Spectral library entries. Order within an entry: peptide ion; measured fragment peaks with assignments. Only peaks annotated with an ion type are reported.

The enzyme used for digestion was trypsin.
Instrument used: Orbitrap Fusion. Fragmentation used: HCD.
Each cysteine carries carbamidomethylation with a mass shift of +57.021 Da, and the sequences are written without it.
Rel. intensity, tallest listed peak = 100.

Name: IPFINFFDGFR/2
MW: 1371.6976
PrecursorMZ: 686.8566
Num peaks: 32
120.0805 44 imm(F)
158.0922 5 y1-NH3
175.1185 18 y1
183.1487 37 a2
211.1436 37 b2
217.1331 98 internal-PF-CO
228.1336 5 internal-IN
233.1643 17 internal-FI-CO
234.1231 7 internal-NF-CO
245.1279 98 internal-PF
261.1591 7 internal-FI
262.1173 4 internal-NF
358.2119 49 b3
362.1814 5 y3-NH3
375.2023 5 internal-FIN
379.2082 79 y3
443.3003 5 a4
471.2954 6 b4
472.2551 9 internal-PFIN
494.2348 11 y4
619.3212 4 internal-PFINF
630.3125 30 y10^2
641.3032 30 y5
788.3701 37 y6
885.3853 10 y7-NH3
902.4131 100 y7
998.4716 6 y8-NH3
1015.4962 86 y8
1145.5436 3 y9-NH3
1146.5505 3 y9-NH3 isotope
1162.5643 76 y9
1259.6135 23 y10
Assignment confidence: firm, 99%